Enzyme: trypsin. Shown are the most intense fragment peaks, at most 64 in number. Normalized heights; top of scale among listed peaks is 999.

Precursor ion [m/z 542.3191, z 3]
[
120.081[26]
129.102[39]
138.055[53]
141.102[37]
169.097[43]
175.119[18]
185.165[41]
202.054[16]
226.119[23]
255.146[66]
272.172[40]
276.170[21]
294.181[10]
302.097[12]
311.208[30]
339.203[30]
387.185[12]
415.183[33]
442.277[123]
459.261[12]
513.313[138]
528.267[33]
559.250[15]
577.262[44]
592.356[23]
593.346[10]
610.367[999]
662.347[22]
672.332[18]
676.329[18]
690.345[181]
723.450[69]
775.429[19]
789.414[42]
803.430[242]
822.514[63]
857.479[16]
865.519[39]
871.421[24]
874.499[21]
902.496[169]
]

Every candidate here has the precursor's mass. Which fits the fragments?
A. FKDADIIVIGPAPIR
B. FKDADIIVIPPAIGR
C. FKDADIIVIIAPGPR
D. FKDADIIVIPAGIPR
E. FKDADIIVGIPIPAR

Choice D, FKDADIIVIPAGIPR. Matching b and y ions: 9 for A, 10 for B, 10 for C, 12 for D and 8 for E.

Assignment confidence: confident
What each peak is:
120.08,immonium F
141.10,int. PA-CO
169.10,int. PA
175.12,y1
226.12,int. PAG
255.15,y2-NH3
272.17,y2
276.17,b2
302.10,int. DAD
339.20,int. IPAG
415.18,int. DADI
442.28,y4
513.31,y5
559.25,b5-H2O
577.26,b5
593.35,y6-NH3
610.37,y6
662.35,a6
672.33,b6-H2O
690.35,b6
723.45,y7
775.43,a7
803.43,b7
822.51,y8
874.50,a8
902.50,b8